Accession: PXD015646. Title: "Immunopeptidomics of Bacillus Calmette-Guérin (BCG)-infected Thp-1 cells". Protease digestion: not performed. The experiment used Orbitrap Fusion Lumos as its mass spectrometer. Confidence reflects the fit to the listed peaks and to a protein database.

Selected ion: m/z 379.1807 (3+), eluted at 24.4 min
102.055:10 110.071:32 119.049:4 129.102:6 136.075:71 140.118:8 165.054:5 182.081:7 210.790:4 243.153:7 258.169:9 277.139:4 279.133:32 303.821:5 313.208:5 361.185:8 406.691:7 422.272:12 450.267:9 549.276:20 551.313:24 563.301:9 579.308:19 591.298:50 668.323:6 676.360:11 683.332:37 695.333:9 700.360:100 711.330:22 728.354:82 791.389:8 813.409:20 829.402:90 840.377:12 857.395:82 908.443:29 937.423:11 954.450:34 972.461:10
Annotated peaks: 182.081 = y1 | 279.133 = y2 | 972.461 = y7 | 591.298 = b4 | 728.354 = b5 | 857.395 = b6 | 954.450 = b7 | 711.330 = b5-NH3 | 840.377 = b6-NH3 | 937.423 = b7-NH3 | 563.301 = a4 | 700.360 = a5 | 829.402 = a6 | 313.208 = internal RR | 450.267 = internal RRH | 579.308 = internal RRHE | 102.055 = immonium E | 110.071 = immonium H | 136.075 = immonium Y
Putative peptide: YDRRHEPY (secure)
Elemental formula: C50H70N16O15
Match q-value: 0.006
From protein: AT-rich interactive domain-containing protein 1B (ARID1B, Q8NFD5)
Residues whose order the peaks leave open: D2-R4